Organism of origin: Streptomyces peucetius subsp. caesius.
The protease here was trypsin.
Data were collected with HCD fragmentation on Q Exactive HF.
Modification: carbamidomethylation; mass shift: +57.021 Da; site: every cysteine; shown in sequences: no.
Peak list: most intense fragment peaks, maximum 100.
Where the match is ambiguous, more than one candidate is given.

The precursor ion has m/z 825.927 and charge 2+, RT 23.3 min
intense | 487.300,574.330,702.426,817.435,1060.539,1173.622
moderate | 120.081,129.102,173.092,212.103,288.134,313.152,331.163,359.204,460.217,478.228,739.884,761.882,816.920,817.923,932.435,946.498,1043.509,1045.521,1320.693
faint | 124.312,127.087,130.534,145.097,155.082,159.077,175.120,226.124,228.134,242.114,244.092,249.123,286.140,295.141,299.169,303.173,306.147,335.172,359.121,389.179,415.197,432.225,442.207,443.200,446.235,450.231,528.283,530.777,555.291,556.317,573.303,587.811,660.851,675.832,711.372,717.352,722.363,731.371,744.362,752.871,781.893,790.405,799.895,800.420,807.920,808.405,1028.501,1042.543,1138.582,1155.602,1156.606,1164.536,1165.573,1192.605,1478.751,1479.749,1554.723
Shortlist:
  ATGTFLNEDKSPSRK: 99%
Modifications: none | Molecular formula: C70H115N21O25 | Explained intensity: 67% | Precursor neutral mass: 1649.839 Da | Stretches of unproven order: E8-D9, P12-R14
Peak labels:
- 487.30: y4
- 574.33: y5
- 702.43: y6
- 946.50: y8
- 1060.54: y9
- 530.78: y9++
- 1173.62: y10
- 1320.69: y11
- 660.85: y11++
- 711.37: y12++
- 1478.75: y13
- 739.88: y13++
- 790.41: y14++
- 173.09: b2
- 331.16: b4
- 478.23: b5
- 752.87: b14++
- 129.10: y1-H2O
- 556.32: y5-H2O
- 800.42: y7-NH3
- 1043.51: y9-NH3
- 1155.60: y10-H2O
- 1156.61: y10-NH3
- 731.37: y13-NH3++
- 781.89: y14-NH3++
- 155.08: b2-H2O
- 212.10: b3-H2O
- 313.15: b4-H2O
- 460.22: b5-H2O
- 573.30: b6-H2O
- 744.36: b14-NH3++
- 145.10: a2
- 450.23: a5
- 816.92: prec-H2O++
- 159.08: int(TG)
- 228.13: int(LN)
- 244.09: int(NE)
- 249.12: int(TF)
- 288.13: int(GTF-H2O)
- 306.15: int(GTF)
- 359.12: int(NED)
- 120.08: Imm-F
- 1479.75: y13 iso1